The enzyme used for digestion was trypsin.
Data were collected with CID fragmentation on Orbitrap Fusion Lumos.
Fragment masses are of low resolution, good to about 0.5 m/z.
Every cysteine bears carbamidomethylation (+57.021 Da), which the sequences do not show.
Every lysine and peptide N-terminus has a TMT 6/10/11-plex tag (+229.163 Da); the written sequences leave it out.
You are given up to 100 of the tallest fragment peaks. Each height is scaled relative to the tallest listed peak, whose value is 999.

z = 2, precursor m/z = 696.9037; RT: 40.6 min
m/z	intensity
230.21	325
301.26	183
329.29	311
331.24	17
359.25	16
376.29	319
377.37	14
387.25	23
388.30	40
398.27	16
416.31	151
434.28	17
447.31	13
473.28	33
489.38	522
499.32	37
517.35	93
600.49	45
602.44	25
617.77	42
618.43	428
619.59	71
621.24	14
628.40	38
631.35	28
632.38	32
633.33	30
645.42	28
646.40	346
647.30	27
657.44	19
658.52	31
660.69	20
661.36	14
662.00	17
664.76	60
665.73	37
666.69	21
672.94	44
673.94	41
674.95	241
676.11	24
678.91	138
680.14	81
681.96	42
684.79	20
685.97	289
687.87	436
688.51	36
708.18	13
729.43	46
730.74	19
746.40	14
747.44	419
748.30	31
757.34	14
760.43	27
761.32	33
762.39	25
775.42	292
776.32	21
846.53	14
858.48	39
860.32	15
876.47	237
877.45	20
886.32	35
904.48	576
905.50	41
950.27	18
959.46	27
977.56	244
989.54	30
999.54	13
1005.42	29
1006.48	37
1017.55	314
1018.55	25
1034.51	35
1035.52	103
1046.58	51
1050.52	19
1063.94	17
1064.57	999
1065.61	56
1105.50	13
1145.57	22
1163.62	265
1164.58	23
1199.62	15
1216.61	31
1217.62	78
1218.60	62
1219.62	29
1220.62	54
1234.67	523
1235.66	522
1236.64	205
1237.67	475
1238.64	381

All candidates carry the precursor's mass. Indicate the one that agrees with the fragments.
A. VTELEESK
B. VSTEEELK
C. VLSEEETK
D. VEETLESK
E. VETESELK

Chosen: B (VSTEEELK). b and y ion matches: 4 for A, 14 for B, 5 for C, 5 for D and 9 for E.

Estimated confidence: very high, 99%
Marked peaks: 376.29 = y1 +K, 618.43 = y3 +EL, 747.44 = y4 +E, 876.47 = y5 +E, 977.56 = y6 +T, 1064.57 = y7 +S, 329.29 = b1 +V, 416.31 = b2 +S, 517.35 = b3 +T, 646.40 = b4 +E, 775.42 = b5 +E, 904.48 = b6 +E, 1017.55 = b7 +L, 600.49 = y3-H2O, 729.43 = y4-H2O, 858.48 = y5-H2O, 959.46 = y6-H2O, 1046.58 = y7-H2O, 499.32 = b3-H2O, 628.40 = b4-H2O, 301.26 = a1, 388.30 = a2, 989.54 = a7, 489.38 = y2 or a3, 687.87 = precursor-H2O^2+, 377.37 = y1 isotope, 619.59 = y3 isotope, 647.30 = b4 isotope, 748.30 = y4 isotope, 776.32 = b5 isotope, 877.45 = y5 isotope, 905.50 = b6 isotope, 1018.55 = b7 isotope, 1065.61 = y7 isotope